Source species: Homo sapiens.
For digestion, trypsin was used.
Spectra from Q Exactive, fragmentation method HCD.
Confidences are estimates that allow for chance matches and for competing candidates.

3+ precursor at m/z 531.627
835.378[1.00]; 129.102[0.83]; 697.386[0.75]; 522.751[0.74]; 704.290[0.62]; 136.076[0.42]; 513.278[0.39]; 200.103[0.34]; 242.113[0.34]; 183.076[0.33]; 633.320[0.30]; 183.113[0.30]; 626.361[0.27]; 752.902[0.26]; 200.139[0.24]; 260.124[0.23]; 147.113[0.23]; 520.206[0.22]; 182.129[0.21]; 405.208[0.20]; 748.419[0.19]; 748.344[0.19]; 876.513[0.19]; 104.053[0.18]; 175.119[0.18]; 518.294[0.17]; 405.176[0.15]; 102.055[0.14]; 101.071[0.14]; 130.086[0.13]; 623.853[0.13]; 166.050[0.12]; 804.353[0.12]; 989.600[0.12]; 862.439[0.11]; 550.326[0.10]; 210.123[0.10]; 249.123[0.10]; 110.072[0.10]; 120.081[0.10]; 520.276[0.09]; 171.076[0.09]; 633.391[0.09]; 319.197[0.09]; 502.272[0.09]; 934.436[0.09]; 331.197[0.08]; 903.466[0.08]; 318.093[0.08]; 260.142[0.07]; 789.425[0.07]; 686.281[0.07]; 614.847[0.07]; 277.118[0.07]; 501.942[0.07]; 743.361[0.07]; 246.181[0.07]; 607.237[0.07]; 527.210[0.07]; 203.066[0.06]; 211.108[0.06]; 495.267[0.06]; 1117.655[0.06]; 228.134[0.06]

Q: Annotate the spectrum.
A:
147.113 → y1 +K
246.181 → y2 +V
633.391 → y6
748.419 → y7 +D
876.513 → y8 +K
989.600 → y9 +L
1117.655 → y10 +Q
623.853 → y11++ +E
697.386 → y12++ +F
200.103 → b2 +AQ
129.102 → y1-H2O
130.086 → y1-NH3
550.326 → y10-H2O++
614.847 → y11-H2O++
752.902 → y13-NH3++
183.076 → b2-NH3
331.197 → int. KTT
405.176 → int. QFE
101.071 → Q immonium
102.055 → E immonium
120.081 → F immonium

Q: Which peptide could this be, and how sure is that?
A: AQFEQLKDGKTTVK (99%)
Another precursor seems to contribute: MKETAENYLGHTAK/3 at m/z 531.60, with b2 260.142, y3 319.197, y5 513.278, y6 626.361, y7 789.425, b7 804.353, y8 903.466